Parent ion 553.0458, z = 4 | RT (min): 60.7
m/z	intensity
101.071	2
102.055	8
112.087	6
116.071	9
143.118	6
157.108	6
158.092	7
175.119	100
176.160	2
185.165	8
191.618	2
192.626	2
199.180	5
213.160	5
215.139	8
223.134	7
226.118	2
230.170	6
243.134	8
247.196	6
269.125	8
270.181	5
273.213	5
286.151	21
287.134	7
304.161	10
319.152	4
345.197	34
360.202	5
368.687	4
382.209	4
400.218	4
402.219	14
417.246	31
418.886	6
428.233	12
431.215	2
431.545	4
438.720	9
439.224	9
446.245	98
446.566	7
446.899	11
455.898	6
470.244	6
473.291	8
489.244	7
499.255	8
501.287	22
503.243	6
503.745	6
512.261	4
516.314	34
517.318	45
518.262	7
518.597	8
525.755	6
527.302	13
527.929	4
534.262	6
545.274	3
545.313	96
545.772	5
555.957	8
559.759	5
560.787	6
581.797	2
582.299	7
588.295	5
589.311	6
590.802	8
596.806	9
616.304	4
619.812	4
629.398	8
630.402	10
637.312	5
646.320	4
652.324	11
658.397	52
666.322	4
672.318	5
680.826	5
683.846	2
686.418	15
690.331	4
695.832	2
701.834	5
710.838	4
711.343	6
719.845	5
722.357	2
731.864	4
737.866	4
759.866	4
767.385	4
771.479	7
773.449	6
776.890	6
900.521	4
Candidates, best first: unassigned

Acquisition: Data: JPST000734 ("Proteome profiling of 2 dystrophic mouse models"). Material from Mus musculus was analysed. The digest was prepared with trypsin. Setup: Q Exactive, HCD.